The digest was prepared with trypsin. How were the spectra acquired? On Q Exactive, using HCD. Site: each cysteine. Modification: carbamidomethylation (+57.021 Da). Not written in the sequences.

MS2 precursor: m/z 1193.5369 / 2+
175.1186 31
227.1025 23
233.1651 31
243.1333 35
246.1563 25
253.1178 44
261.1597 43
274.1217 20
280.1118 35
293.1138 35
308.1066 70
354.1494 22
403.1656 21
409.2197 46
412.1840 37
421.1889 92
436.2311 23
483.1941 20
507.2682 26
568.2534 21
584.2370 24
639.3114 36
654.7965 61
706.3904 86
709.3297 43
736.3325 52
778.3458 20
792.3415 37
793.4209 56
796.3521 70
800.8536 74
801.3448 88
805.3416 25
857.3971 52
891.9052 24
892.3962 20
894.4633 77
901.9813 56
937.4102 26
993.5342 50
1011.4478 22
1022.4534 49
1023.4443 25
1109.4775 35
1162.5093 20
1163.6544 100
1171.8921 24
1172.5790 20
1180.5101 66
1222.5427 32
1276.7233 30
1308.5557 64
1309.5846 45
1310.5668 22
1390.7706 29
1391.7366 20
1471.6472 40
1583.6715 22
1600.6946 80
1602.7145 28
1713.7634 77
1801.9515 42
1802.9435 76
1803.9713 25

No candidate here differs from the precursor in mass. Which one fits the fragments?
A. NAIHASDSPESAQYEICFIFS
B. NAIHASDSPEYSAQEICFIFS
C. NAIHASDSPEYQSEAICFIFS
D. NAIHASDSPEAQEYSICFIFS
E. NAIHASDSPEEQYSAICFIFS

NAIHASDSPESAQYEICFIFS, candidate A.

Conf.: high, 99%
Labelled peaks: {"253.1178": "y2", "436.2311": "b4", "507.2682": "b5", "709.3297": "b7", "796.3521": "b8", "1022.4534": "b10", "1109.4775": "b11", "1180.5101": "b12", "1308.5557": "b13", "654.7965": "b13^2", "1471.6472": "b14", "736.3325": "b14^2", "1600.6946": "b15", "800.8536": "b15^2", "1713.7634": "b16", "857.3971": "b16^2", "937.4102": "b17^2", "778.3458": "b8-H2O", "1162.5093": "b12-H2O", "1583.6715": "b15-NH3", "792.3415": "b15-NH3^2", "403.1656": "int(EIC)", "409.2197": "int(IHAS)", "421.1889": "int(ICF)"}